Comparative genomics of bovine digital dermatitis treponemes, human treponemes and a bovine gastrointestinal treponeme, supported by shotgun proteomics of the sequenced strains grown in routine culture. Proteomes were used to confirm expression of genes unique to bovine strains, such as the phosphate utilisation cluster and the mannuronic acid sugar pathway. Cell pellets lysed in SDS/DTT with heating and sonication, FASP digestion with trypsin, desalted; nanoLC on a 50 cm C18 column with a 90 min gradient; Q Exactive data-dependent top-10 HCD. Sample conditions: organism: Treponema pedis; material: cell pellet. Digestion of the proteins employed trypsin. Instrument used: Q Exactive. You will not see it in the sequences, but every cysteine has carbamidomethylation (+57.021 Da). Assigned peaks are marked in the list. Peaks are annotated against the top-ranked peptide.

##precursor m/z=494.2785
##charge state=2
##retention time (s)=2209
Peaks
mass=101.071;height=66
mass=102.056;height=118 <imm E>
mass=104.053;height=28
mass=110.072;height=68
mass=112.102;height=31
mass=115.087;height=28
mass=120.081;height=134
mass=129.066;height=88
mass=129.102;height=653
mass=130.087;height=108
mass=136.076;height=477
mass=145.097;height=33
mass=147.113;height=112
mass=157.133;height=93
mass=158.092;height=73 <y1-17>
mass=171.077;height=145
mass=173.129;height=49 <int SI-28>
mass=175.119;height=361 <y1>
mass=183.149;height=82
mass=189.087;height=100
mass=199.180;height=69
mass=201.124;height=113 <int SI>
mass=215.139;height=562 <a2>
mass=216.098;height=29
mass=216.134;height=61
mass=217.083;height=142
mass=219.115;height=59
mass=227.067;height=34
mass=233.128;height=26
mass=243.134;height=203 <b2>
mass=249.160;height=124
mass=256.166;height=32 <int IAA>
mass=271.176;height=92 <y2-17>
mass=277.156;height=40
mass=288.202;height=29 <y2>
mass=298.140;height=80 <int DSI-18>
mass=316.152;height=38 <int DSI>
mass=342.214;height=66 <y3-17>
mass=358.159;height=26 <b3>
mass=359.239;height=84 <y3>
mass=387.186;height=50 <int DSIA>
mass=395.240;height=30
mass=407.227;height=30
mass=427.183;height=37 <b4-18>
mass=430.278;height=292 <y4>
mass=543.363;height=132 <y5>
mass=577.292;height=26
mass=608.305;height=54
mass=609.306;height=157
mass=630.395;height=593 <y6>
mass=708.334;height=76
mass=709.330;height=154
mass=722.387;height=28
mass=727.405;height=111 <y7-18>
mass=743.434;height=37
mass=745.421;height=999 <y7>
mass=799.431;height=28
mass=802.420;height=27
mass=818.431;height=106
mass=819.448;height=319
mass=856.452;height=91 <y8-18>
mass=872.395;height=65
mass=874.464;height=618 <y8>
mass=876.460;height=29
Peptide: IEDSIAALR [0.99]
Precursor error: +2.8 ppm; Explained intensity: 55%; From protein: Chaperone protein DnaK (dnaK, S6A8V5); Residues: 559-567; Stretches of unproven order: none